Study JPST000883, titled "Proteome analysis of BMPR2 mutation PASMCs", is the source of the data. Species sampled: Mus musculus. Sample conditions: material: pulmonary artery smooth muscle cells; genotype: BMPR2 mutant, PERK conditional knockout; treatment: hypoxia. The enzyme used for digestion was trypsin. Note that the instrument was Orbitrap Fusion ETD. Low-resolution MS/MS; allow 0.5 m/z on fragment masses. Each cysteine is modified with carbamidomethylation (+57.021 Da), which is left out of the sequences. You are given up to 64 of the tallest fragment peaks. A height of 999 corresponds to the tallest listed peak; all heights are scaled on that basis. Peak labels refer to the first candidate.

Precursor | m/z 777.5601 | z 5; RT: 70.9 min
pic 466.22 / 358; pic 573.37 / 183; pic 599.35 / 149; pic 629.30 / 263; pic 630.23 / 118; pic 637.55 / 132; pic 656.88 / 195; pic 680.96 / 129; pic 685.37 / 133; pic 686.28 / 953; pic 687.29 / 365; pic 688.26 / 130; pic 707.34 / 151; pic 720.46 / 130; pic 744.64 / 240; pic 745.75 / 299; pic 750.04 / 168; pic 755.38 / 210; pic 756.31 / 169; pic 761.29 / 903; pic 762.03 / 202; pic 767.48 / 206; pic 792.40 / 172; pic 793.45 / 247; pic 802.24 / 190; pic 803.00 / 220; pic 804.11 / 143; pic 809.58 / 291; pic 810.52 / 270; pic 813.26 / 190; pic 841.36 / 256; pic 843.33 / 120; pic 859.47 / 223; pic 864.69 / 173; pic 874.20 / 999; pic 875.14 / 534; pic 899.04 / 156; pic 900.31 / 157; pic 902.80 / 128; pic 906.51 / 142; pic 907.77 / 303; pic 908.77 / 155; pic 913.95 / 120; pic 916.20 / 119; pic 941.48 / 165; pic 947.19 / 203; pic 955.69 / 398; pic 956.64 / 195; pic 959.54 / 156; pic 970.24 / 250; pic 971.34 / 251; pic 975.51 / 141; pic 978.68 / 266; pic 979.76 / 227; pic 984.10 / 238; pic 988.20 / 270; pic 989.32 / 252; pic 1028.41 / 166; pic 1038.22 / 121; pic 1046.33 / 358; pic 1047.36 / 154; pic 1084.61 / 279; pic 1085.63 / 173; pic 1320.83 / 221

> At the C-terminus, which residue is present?
R, that is, arginine.

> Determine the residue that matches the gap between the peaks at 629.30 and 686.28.
The distance between the peaks is 56.98, which fits the residue mass of glycine (G), 57.02.

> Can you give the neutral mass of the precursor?
3882.764 Da [(m/z − 1.00728) × 5].

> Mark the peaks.
466.22 = y3, 573.37 = y10++, 629.30 = y4, 630.23 = y4 isotope, 686.28 = y5, 687.29 = y5 isotope, 809.58 = b14++, 841.36 = b8, 874.20 = y7, 875.14 = y7 isotope, 955.69 = b16++, 959.54 = y17++, 971.34 = y8-H2O, 984.10 = b17++, 988.20 = y18++, 1028.41 = y9-H2O, 1046.33 = y9, 1047.36 = y9 isotope, 1084.61 = b19++, 1320.83 = b23++

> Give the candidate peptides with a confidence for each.
TPEELSAIKQVYEEEYGSNLEDDVVGDTSGYYQR
Reliability: 0.99

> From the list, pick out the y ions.
y3, y4, y5, y7, y9, y10, y17 and y18.

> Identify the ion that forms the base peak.
At m/z 874.20 the ion is y7, which denotes the last 7 residues (TSGYYQR), charge 1+.